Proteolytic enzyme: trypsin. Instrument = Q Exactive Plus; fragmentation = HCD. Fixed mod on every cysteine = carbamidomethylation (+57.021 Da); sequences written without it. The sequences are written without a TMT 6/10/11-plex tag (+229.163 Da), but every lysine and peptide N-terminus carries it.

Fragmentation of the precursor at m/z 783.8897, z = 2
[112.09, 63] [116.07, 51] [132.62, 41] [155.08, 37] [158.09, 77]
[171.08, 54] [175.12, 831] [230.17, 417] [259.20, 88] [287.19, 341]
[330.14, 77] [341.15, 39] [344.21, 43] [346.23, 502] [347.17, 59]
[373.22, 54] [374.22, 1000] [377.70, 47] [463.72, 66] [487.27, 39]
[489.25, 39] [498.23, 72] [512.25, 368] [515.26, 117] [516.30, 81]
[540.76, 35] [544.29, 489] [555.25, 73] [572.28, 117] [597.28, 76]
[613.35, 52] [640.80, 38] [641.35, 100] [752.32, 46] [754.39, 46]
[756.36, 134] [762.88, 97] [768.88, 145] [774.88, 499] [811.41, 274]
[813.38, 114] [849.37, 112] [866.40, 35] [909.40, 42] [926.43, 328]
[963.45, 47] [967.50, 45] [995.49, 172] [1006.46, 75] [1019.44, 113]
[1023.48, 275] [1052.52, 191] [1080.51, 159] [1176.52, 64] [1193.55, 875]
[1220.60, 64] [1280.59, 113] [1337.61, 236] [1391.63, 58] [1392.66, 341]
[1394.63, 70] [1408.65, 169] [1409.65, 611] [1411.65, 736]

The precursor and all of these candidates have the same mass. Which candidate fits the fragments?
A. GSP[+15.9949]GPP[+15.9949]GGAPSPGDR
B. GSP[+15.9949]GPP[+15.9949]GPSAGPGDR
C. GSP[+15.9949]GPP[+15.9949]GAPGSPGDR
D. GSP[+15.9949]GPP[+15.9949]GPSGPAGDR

(D)

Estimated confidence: 0.90
What each peak is: y1 = 175.12, y3 = 347.17, y5 = 515.26, y6 = 572.28, y8 = 756.36, y9 = 813.38, y10 = 926.43, y10^2+ = 463.72, y11 = 1023.48, y11^2+ = 512.25, y12 = 1080.51, y12^2+ = 540.76, y13 = 1193.55, y13^2+ = 597.28, y14 = 1280.59, y14^2+ = 640.80, b1 = 287.19, b2 = 374.22, b3 = 487.27, b4 = 544.29, b5 = 641.35, b6 = 754.39, b7 = 811.41, b9 = 995.49, b10 = 1052.52, b12 = 1220.60, b14 = 1392.66, y1-17 = 158.09, y3-17 = 330.14, y5-17 = 498.23, y6-17 = 555.25, y10-17 = 909.40, y11-17 = 1006.46, y13-17 = 1176.52, a1 = 259.20, a2 = 346.23, a5 = 613.35, a9 = 967.50, precursor-18^2+ = 774.88, internal GP = 155.08, internal P[+15.9949]G = 171.08, internal PAGD = 341.15, R-17 immonium = 112.09, tag ion = 230.17